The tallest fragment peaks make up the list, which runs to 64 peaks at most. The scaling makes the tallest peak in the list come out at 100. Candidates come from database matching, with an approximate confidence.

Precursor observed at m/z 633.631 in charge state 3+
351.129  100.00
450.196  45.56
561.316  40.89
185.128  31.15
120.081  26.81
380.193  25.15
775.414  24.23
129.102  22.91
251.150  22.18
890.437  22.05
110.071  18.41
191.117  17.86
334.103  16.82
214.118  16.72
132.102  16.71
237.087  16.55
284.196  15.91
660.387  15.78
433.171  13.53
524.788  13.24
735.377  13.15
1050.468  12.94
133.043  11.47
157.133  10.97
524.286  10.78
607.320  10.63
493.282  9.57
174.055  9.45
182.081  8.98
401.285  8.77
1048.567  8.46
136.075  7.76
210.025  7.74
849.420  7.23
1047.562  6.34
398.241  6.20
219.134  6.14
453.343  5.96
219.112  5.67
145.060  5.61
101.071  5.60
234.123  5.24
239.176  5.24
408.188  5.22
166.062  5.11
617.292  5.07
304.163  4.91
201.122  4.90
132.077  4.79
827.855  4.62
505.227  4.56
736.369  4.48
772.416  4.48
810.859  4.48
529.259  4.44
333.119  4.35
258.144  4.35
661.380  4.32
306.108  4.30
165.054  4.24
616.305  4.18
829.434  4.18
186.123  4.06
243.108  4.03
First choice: LHEINQNC[+57.0215]DDVC[+57.0215]RIL, probability 99%
PTMs: carbamidomethylation on C8 and carbamidomethylation on C12 | Molecular formula: C77H127N25O27S2 | Calculated mass: 1897.8775 Da | Explained intensity: 33% | Bonds covered: 12 of 14 | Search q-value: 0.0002 | Protein match: Ras-related protein Rab-35 (RAB35, Q15286) | Residues: 103-117 | Species: Homo sapiens | Residues the ladder does not order: L1-H2, I4-N5
Ions assigned:
351.129  100.00 = n/a
450.196  45.56 = n/a
561.316  40.89 = y4
185.128  31.15 = n/a
120.081  26.81 = n/a
380.193  25.15 = b3
775.414  24.23 = y6
129.102  22.91 = n/a
251.150  22.18 = b2
890.437  22.05 = y7
110.071  18.41 = immonium H
191.117  17.86 = n/a
334.103  16.82 = n/a
214.118  16.72 = n/a
132.102  16.71 = y1
237.087  16.55 = n/a
284.196  15.91 = n/a
660.387  15.78 = y5
433.171  13.53 = n/a
524.788  13.24 = n/a
735.377  13.15 = b6
1050.468  12.94 = y8
133.043  11.47 = immonium C(cam)
157.133  10.97 = n/a
524.286  10.78 = n/a
607.320  10.63 = b5
493.282  9.57 = n/a
174.055  9.45 = n/a
182.081  8.98 = n/a
401.285  8.77 = y3
1048.567  8.46 = n/a
136.075  7.76 = n/a
210.025  7.74 = n/a
849.420  7.23 = b7
1047.562  6.34 = n/a
398.241  6.20 = n/a
219.134  6.14 = n/a
453.343  5.96 = n/a
219.112  5.67 = n/a
145.060  5.61 = n/a
101.071  5.60 = immonium Q
234.123  5.24 = n/a
239.176  5.24 = n/a
408.188  5.22 = n/a
166.062  5.11 = n/a
617.292  5.07 = n/a
304.163  4.91 = b5++
201.122  4.90 = n/a
132.077  4.79 = n/a
827.855  4.62 = b13++
505.227  4.56 = b8++
736.369  4.48 = n/a
772.416  4.48 = n/a
810.859  4.48 = n/a
529.259  4.44 = n/a
333.119  4.35 = n/a
258.144  4.35 = n/a
661.380  4.32 = n/a
306.108  4.30 = n/a
165.054  4.24 = n/a
616.305  4.18 = n/a
829.434  4.18 = n/a
186.123  4.06 = n/a
243.108  4.03 = n/a

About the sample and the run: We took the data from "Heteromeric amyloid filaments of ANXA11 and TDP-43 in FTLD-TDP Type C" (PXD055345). The sample is from Homo sapiens. Experimental condition: material: prefrontal cortex, sarkosyl-insoluble filament extract; clinical group: FTLD-TDP type C; extract: sarkosyl-insoluble, chymotrypsin digest; fraction: 4. Cleavage enzyme: chymotrypsin. MS2 spectra: HCD, acquired on Q Exactive Plus.